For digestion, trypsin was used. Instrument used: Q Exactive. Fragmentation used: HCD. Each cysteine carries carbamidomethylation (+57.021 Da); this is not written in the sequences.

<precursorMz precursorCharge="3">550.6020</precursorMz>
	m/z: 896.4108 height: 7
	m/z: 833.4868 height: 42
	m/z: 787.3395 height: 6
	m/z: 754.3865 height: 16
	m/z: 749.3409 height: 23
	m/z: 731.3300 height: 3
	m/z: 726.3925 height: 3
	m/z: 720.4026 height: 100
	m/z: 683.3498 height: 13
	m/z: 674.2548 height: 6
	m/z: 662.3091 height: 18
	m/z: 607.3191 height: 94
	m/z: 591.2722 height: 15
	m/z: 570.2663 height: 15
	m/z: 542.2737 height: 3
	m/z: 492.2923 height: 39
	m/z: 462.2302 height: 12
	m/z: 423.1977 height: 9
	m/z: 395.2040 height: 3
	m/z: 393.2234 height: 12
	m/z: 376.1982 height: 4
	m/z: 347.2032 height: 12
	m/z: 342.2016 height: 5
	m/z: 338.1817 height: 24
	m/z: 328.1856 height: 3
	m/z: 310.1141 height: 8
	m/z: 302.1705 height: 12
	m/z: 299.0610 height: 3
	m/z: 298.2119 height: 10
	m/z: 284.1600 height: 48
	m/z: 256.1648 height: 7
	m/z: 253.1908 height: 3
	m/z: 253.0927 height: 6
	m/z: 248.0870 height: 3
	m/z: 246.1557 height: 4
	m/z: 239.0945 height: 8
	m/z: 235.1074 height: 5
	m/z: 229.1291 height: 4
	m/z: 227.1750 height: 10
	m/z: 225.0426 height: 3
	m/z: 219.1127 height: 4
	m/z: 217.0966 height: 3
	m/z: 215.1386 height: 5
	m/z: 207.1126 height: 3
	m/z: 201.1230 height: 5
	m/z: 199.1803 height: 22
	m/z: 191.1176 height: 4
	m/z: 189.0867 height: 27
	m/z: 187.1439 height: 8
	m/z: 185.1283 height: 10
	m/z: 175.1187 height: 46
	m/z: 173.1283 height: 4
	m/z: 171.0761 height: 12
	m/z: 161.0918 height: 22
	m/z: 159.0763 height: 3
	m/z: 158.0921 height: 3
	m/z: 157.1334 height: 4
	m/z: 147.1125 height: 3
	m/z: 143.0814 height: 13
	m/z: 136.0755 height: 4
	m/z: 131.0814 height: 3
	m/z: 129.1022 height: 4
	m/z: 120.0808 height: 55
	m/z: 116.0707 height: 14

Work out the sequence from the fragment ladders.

Precursor neutral mass is 1648.784 Da (m/z 550.6020, charge state 3+).

y ladder, starting at 19.018 for water plus a proton, read from the C-terminus:
y1 175.1187: +156.1009 = R
y3 347.2032: +172.0845 = possibly A + T (order not shown)
y4 462.2302: +115.0270 = D
y5 591.2722: +129.0420 = E
y6 662.3091: +71.0369 = A
y7 749.3409: +87.0318 = S
y8 896.4108: +147.0699 = F
MH+ minus the last y ion: 753.38 = a gap that this step does not resolve

The b ladder begins at 1.007 (a proton) and is read from the N-terminus:
b2 253.0927: +252.0854 = possibly D + H (order not shown)
b3 310.1141: +57.0214 = G
b4 423.1977: +113.0836 = L/I
b5 570.2663: +147.0686 = F
b6 683.3498: +113.0835 = L/I
b7 754.3865: +71.0367 = A

From these steps alone: {252.0854}GLFLAFSAED{172.0845}R. Each L may be isoleucine.

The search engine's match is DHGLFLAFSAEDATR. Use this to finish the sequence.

Gap 252.0854 -> DH (252.086)
Gap 172.0845 -> AT (172.085)
Calculated mass 1648.785 Da; observed 1648.784 Da.

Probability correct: 98%
Peak assignments:
mz,ion
120.0808,F immonium
158.0921,y1-NH3
175.1187,y1
253.0927,b2
310.1141,b3
347.2032,y3
395.2040,a4
423.1977,b4
462.2302,y4
542.2737,a5
570.2663,b5
591.2722,y5
662.3091,y6
683.3498,b6
726.3925,a7
731.3300,y7-H2O
749.3409,y7
754.3865,b7
896.4108,y8